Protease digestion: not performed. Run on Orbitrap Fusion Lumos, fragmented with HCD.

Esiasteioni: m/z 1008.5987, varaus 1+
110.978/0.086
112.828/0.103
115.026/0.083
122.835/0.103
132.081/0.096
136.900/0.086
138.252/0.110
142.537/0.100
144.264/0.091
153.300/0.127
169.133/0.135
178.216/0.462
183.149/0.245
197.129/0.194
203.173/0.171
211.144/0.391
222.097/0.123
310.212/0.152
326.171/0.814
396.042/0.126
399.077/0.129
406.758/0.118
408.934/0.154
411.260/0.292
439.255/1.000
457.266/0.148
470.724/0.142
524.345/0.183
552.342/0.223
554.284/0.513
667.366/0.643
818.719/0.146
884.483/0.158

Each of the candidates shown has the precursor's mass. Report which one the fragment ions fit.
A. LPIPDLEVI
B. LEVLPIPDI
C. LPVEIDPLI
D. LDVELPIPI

C, which is LPVEIDPLI.

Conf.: 99%
Peak assignments:
439.255,b4
326.171,internal-PVE
667.366,b6
554.284,internal-PVEID
211.144,b2
411.260,a4
183.149,a2
552.342,b5
524.345,a5
310.212,b3
457.266,y4